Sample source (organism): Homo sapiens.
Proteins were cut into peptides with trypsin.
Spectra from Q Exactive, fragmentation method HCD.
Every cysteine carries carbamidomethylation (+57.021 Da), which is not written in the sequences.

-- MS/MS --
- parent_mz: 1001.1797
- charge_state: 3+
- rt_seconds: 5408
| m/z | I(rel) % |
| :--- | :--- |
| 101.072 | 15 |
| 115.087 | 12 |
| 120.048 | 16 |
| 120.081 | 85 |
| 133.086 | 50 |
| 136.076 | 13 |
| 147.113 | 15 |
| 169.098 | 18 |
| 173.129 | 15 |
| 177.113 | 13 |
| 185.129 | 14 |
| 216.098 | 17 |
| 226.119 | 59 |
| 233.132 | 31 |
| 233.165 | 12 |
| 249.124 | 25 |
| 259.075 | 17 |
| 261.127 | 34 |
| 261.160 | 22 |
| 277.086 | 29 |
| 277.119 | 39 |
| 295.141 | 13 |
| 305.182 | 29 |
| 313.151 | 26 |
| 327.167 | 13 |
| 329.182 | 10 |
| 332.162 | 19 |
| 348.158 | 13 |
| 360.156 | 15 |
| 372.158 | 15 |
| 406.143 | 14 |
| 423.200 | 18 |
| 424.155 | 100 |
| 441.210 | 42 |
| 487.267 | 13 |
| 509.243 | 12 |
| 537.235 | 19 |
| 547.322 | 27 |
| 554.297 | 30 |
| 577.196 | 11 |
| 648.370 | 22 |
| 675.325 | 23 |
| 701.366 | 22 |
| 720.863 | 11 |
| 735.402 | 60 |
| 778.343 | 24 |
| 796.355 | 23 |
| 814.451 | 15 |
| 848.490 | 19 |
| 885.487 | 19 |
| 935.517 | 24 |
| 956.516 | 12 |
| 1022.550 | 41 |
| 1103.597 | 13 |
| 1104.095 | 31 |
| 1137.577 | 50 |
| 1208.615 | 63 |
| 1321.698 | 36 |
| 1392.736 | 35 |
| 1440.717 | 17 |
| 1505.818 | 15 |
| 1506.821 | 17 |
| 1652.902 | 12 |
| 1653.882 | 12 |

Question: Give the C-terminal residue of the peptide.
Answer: K, lysine.

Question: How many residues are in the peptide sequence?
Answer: It has 27 residues.

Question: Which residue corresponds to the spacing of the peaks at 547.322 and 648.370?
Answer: Spacing 101.048 -> threonine (T), residue mass 101.048.

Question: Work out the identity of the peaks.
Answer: imm Q (101.07), imm F (120.08), y1 (147.11), int(AP) (169.10), int(LA) (185.13), int(QS) (216.10), int(PQ) (226.12), int(M(+15.99)L-CO) (233.13), int(LF-CO) (233.17), a2 (249.12), int(EM(+15.99)-H2O) (259.08), int(M(+15.99)L) (261.13), int(LF) (261.16), int(EM(+15.99)) (277.09), b2 (277.12), int(PQS-H2O) (295.14), y3 (305.18), int(PQS) (313.15), int(SQL) (329.18), int(M(+15.99)LS) (348.16), b3-CH4SO (360.16), b3-H2O (406.14), b3 (424.16), int(PQSQ) (441.21), a4 (509.24), b4 (537.24), y4 (547.32), int(PQSQL) (554.30), y5 (648.37), int(PQSQLF) (701.37), y6 (735.40), b7-H2O (778.34), b7 (796.36), y7 (848.49), y8 (935.52), y9 (1022.55), y20(2+) (1103.60), y20(2+) M+1 (1104.10), y10 (1137.58), y11 (1208.62), y12 (1321.70), y13 (1392.74), y14 (1505.82), y14 M+1 (1506.82), y15 (1652.90)

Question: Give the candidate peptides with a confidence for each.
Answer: FEM(+15.99)LSTAPQSQLFLALADSSISTK(+114.04)GTK
Match confidence: 0.99
Competing matches: none found

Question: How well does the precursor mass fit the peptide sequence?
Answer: The computed m/z is 1001.1777; the error is therefore +2.0 ppm.

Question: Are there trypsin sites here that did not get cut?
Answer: No missed cleavages.